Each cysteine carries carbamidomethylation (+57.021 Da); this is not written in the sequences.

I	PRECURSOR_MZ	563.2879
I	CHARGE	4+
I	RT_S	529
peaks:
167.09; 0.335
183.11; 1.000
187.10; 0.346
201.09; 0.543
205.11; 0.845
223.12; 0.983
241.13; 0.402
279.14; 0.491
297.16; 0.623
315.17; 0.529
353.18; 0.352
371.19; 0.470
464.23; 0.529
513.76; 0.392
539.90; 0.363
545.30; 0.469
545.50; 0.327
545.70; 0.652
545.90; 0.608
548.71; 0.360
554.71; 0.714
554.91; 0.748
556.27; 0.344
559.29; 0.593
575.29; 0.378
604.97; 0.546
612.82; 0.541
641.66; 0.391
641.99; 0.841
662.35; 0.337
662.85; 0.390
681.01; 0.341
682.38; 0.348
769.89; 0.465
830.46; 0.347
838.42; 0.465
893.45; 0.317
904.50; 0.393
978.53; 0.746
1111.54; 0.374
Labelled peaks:
1111.54,y10
556.27,y10²⁺
612.82,y11²⁺ +I
662.35,y12²⁺ +V
769.89,y14²⁺ +SQ
838.42,y15²⁺ +H
559.29,y15³⁺
604.97,y16³⁺ +H
575.29,b5
464.23,b8²⁺ +HSQ
513.76,b9²⁺ +V
201.09,y2-H2O
279.14,b5-H2O²⁺
183.11,a2
297.16,internal SQV-H2O
315.17,internal SQV
662.85,y12²⁺ iso1
Match: [-17.0265]-QVVQHHSQVIYTRATKGDEA
Reliability: fairly high, 90%
Calculated monoisotopic mass: 2249.1189 Da
Mass error: +1.6 ppm
Backbone bonds with an ion: 6 of 19
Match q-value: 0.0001
Protein match: Small ribosomal subunit protein eS25 (RpS25, P48588)
Position in protein: 98-117
Measured neutral mass: 2249.122 Da

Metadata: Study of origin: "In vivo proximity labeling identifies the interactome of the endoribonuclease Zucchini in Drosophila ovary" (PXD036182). Sample species: Drosophila melanogaster. Conditions of this sample: material: ovary; genotype: transgenic Zucchini-TurboID; treatment: bait: Zucchini-TurboID; extract: streptavidin-enriched biotinylated peptides. Cleavage enzyme: trypsin. Spectra were recorded on Orbitrap Eclipse using HCD fragmentation.